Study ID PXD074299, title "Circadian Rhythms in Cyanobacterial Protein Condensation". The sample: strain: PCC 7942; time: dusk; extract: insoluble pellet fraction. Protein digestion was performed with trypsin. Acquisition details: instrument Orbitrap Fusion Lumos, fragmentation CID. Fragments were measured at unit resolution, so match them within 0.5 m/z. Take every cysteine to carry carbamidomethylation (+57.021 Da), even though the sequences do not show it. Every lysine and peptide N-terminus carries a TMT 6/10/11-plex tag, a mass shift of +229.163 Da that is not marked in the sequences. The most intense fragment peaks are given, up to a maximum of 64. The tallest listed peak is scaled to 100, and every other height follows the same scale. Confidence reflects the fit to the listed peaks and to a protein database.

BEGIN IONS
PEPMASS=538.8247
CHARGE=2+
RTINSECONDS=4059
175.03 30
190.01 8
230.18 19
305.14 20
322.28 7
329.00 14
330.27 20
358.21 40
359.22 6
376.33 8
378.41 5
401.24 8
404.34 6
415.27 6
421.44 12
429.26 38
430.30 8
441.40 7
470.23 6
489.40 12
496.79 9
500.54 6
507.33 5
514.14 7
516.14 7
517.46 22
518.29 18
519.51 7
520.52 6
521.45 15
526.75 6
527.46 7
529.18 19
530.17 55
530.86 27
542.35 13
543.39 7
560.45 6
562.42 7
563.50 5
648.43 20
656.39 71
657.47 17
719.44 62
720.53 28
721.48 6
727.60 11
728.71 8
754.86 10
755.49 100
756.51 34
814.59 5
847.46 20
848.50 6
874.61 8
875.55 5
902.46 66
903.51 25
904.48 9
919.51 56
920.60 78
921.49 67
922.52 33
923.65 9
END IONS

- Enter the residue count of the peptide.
  Length: 7 residues.

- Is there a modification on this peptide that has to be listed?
  Negative.

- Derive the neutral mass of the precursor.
  1075.635 Da. Working: subtract the proton mass 1.00728 from the m/z, then multiply by 2.

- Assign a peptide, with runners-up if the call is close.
  QALNVFR, probability 99%

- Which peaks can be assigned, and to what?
  175.03 y1, 305.14 y2-NH3, 322.28 y2, 330.27 a1, 358.21 b1, 359.22 b1+i, 401.24 a2, 421.44 y3, 429.26 b2, 430.30 b2+i, 530.17 precursor-H2O²⁺, 542.35 b3, 648.43 y5, 656.39 b4, 657.47 b4+i, 719.44 y6, 720.53 y6+i, 755.49 b5, 756.51 b5+i, 874.61 a6, 902.46 b6, 903.51 b6+i